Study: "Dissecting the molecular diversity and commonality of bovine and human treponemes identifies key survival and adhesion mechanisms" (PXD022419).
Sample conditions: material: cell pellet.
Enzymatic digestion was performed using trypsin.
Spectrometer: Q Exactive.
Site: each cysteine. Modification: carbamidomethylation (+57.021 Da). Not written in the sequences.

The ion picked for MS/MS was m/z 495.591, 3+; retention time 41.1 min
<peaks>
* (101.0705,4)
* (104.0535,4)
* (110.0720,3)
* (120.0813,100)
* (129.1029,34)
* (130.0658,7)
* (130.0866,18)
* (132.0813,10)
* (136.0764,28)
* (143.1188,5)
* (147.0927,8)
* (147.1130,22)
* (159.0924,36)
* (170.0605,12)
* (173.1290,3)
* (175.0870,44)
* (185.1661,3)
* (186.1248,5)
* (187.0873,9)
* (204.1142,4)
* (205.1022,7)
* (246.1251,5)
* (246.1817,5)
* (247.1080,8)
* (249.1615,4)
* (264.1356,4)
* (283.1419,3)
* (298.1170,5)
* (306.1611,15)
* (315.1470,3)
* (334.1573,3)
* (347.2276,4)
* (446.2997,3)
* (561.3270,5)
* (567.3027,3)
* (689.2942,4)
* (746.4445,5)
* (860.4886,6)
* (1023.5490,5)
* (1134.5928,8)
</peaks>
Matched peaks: y1+ 147.1130 | y2+ 246.1817 | y3+ 347.2276 | y4+ 446.2997 | y5+ 561.3270 | y7+ 746.4445 | y8+ 860.4886 | y9+ 1023.5490 | b2+ 334.1573 | y1-H2O+ 129.1029 | y1-NH3+ 130.0866 | y10-NH3+ 1134.5928 | y10-H2O++ 567.3027 | a2+ 306.1611 | GK internal 186.1248 | WQ internal 315.1470 | immonium Q 101.0705 | immonium F 120.0813 | immonium Y 136.0764 | immonium W 159.0924
Leading candidate: FWQYNGKDVTVK
Probability correct: 98%
Monoisotopic mass: 1483.7460 Da
Intensity explained: 68%
Bond coverage: 9 of 11
Order not fixed by the main ion series: F1-W2, G6-K7